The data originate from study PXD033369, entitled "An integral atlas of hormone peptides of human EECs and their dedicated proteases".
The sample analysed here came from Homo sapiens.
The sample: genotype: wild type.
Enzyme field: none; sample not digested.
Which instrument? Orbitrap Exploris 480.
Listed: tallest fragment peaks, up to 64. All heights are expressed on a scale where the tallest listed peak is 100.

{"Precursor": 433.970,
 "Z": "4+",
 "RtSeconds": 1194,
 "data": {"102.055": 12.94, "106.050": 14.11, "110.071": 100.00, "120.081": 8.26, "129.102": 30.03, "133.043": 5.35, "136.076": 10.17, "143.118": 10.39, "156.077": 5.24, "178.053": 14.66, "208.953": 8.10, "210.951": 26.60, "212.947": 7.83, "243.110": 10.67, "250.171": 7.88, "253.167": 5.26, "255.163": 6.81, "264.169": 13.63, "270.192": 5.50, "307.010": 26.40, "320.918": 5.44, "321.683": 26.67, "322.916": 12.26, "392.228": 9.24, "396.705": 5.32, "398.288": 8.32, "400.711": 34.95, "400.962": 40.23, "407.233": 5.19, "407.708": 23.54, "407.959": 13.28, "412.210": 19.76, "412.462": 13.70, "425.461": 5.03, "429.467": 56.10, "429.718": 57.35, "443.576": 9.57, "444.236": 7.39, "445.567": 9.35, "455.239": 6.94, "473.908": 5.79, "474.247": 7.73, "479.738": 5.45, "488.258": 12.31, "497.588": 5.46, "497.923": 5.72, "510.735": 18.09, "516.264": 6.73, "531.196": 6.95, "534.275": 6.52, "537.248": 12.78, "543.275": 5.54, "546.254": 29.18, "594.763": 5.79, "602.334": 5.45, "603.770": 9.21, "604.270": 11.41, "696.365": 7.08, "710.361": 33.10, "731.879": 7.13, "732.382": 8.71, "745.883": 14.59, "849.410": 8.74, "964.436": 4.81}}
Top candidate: LRKEDAGRYLC[Carbamidomethyl]GAHS
Certainty: almost certain
Mods: carbamidomethylation on C11 | Theoretical neutral mass: 1731.8475 Da | Share of listed intensity explained: 54% | Backbone bonds with an ion: 9 of 14 | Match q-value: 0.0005 | Measured neutral mass: 1731.851 Da
Fragment matches: Imm-E at 102.055, y1 at 106.050, Imm-H at 110.071, Imm-C(cam) at 133.043, Imm-Y at 136.076, y2 at 243.110, b2-NH3 at 253.167, b4-H2O 2+ at 255.163, b4 2+ at 264.169, b2 at 270.192, b5 2+ at 321.683, b3 at 398.288, p-H2O 4+ at 429.467, p-NH3 4+ at 429.718, b12 3+ at 473.908, b12 3+ 13C at 474.247, b13 3+ at 497.588, b13 3+ 13C at 497.923, y9 2+ at 510.735, y5 at 531.196, y10-H2O 2+ at 537.248, b14 3+ at 543.275, y10 2+ at 546.254, y11-H2O 2+ at 594.763, y11 2+ at 603.770, y11 2+ 13C at 604.270, b6-NH3 at 696.365, b12 2+ at 710.361, b13 2+ at 745.883